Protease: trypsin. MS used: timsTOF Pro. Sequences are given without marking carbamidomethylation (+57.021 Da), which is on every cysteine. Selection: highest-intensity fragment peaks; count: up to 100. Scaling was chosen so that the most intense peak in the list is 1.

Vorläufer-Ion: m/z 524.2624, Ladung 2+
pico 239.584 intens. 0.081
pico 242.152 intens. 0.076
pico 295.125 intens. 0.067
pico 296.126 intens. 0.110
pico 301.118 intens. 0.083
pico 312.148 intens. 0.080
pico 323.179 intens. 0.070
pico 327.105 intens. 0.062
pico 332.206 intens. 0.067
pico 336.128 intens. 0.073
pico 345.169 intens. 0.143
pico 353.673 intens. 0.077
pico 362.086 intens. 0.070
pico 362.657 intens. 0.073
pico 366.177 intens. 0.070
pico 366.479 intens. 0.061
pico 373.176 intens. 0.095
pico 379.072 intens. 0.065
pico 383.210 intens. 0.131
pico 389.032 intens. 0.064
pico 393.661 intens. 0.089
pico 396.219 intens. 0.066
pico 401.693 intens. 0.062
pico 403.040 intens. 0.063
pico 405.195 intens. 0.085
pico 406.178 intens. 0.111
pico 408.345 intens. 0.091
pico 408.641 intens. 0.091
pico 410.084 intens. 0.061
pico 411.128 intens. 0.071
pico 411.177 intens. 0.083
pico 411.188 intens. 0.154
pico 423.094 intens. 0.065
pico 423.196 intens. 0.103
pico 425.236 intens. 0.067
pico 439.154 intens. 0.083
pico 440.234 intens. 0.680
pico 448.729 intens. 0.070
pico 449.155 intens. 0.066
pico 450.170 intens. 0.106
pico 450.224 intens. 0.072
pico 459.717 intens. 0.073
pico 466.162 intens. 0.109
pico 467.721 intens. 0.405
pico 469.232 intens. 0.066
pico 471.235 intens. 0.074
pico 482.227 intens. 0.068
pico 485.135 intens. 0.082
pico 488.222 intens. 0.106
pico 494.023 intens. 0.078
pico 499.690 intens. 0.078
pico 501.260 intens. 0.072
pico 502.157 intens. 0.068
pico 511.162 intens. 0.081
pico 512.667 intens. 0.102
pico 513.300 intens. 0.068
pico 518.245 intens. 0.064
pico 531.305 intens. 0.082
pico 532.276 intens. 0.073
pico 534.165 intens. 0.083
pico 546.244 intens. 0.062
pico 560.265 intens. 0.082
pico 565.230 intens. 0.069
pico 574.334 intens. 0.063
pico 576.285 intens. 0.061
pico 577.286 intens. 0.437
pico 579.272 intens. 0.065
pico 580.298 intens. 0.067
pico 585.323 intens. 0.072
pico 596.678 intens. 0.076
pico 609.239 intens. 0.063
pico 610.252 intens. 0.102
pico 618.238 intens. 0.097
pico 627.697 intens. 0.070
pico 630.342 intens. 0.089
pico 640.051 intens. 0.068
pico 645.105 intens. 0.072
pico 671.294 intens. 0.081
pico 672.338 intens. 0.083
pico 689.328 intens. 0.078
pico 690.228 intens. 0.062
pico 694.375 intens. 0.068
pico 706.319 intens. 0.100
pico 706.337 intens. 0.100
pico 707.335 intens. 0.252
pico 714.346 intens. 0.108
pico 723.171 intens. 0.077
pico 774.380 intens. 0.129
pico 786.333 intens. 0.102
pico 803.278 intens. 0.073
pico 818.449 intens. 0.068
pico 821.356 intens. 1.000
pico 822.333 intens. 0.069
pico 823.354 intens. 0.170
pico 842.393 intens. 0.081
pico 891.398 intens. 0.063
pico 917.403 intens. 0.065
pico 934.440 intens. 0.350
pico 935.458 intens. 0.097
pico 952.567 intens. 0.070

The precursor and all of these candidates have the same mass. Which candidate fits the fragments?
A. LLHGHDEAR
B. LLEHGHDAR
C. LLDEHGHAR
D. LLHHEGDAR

Select C (LLDEHGHAR). Tally of matched b and y ions: 5 for A, 5 for B, 10 for C and 6 for D.

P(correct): 0.99
Peak annotations: 353.67 y6^2 | 383.21 y3 | 401.69 b7^2 | 411.19 y7^2 | 439.15 DEHG internal | 440.23 y4 | 467.72 y8^2 | 471.24 b4 | 560.27 y5-NH3 | 577.29 y5 | 706.34 y6 | 821.36 y7 | 917.40 y8-NH3 | 934.44 y8